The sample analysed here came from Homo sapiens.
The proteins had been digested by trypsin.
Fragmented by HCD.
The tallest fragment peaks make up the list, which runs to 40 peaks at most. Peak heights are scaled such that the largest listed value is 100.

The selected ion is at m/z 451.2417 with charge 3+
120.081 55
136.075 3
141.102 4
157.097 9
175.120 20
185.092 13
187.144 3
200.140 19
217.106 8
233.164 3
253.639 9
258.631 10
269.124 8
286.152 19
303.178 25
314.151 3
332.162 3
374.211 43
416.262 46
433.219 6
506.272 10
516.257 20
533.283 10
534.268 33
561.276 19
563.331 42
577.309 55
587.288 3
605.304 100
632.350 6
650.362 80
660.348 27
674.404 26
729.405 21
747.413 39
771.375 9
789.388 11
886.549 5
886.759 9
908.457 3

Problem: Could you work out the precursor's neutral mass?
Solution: M = (m/z − 1.00728) × 3 = 1350.703 Da.

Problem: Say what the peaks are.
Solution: 175.12 [y1+] | 303.18 [y2+] | 416.26 [y3+] | 563.33 [y4+] | 650.36 [y5+] | 747.41 [y6+] | 374.21 [y6++] | 286.15 [b2+] | 433.22 [b3+] | 534.27 [b4+] | 605.30 [b5+] | 789.39 [b7+] | 632.35 [y5-H2O+] | 729.41 [y6-H2O+] | 269.12 [b2-NH3+] | 516.26 [b4-H2O+] | 258.63 [b4-H2O++] | 587.29 [b5-H2O+] | 771.38 [b7-H2O+] | 506.27 [a4+] | 577.31 [a5+] | 157.10 [PS-CO internal] | 185.09 [PS internal] | 314.15 [PSF-H2O internal] | 332.16 [PSF internal] | 120.08 [immonium F]

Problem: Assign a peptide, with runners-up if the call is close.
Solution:
* DR(+14.02)FTAPSFIQR: 0.99

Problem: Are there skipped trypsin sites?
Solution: Missed sites: 0.

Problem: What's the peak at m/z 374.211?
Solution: The signal at m/z 374.211 is annotated y6++: the last 6 residues (PSFIQR), charge 2+.

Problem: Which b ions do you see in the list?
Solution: b2, b3, b4, b5 and b7.